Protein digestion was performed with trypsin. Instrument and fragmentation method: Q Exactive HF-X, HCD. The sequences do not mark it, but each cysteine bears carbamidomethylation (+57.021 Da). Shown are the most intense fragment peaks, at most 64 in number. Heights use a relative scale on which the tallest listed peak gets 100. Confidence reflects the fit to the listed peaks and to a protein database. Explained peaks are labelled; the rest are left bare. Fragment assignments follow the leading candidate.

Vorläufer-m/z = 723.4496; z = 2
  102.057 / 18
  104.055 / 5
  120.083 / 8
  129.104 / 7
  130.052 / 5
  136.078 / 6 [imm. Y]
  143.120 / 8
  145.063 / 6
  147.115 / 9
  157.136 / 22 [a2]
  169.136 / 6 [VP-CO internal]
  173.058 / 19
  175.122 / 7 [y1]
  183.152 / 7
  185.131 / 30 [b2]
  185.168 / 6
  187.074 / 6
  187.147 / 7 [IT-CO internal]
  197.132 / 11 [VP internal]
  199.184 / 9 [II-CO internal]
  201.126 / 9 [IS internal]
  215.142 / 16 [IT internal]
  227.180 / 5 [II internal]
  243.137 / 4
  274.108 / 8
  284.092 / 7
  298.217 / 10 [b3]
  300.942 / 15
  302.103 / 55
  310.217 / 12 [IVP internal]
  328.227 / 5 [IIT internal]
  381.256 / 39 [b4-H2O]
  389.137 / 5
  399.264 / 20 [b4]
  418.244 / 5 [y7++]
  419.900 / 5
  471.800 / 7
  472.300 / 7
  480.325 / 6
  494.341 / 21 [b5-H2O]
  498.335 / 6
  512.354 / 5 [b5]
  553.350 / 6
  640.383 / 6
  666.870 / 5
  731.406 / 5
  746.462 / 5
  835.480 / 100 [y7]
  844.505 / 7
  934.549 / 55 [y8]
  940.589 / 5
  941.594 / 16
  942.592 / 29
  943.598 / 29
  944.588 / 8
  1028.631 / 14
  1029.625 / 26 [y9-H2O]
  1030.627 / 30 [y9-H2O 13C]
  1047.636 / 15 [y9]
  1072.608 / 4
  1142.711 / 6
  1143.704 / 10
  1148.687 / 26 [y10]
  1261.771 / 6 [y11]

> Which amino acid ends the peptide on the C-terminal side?
That is arginine (R).

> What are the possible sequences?
AIITIVPISYLSR - 99%

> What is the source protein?
Mga helix-turn-helix domain-containing protein (CNY62_07355, A0A1D2LGC1, Brochothrix thermosphacta), residues 378 to 390; the same sequence is also encoded elsewhere (other genes: 1).